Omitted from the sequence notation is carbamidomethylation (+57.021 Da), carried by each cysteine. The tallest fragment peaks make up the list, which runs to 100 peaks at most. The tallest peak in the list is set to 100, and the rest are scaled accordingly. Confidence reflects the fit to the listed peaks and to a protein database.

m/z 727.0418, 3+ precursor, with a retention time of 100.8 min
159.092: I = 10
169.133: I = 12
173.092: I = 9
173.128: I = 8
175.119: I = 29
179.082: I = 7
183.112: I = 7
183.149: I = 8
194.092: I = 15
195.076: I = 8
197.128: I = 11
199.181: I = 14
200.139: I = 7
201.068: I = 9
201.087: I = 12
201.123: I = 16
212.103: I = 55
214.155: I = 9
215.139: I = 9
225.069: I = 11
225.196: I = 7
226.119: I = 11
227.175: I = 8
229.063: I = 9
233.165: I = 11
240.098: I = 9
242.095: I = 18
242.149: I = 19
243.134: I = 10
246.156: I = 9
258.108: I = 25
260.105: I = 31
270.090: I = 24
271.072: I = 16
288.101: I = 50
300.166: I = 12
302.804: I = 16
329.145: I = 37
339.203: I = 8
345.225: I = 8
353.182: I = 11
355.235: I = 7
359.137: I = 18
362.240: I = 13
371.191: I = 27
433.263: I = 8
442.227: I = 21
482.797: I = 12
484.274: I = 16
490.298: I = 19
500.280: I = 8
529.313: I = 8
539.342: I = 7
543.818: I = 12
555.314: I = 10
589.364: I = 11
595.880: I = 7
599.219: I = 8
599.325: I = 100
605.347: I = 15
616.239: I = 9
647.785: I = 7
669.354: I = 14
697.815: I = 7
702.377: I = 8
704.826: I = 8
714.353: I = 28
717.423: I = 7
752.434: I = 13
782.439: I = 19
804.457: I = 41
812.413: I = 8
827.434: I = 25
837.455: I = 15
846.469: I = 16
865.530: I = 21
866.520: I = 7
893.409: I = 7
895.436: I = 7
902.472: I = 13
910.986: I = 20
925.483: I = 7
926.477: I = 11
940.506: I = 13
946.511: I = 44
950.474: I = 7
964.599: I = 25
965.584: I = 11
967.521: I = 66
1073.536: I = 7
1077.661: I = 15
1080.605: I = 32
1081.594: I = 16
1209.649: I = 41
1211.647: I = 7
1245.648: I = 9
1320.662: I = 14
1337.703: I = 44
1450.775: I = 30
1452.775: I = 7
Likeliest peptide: [Acetyl]-NMAEQIIQEIYSQVQSKK (low, 50%); or none of these (low, 50%)
Measured neutral mass: 2178.104 Da
Peak labels: y8 = 967.521 | b2 = 288.101 | y16^2 = 946.511 | y11 = 1337.703 | y10 = 1209.649 | y7 = 804.457 | internal-AEQ = 329.145 | y9 = 1080.605 | a2 = 260.105 | y12 = 1450.775 | internal-EQI = 371.191 | b2-18 = 270.090 | internal-AEQI = 442.227 | y15^2 = 910.986 | y4 = 490.298 | y13^2 = 782.439 | b3 = 359.137 | y14^2 = 846.469 | internal-EQII = 484.274 | b2-17 = 271.072 | y14-18^2 = 837.455 | y11^2 = 669.354 | y11-17 = 1320.662 | y3 = 362.240 | y15-17^2 = 902.472 | y5 = 589.364 | internal-EQI-18 = 353.182 | b5 = 616.239 | b5-17 = 599.219 | internal-QII = 355.235 | y6 = 717.423

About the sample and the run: The sample under study is from Mus musculus. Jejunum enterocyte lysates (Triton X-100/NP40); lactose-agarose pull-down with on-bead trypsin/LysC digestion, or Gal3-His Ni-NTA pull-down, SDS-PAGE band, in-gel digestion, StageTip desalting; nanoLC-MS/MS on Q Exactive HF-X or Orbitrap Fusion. Conditions of this sample: strain: C57BL/6; material: jejunum enterocytes. Proteolysis was carried out with trypsin. Method used for fragmentation: HCD.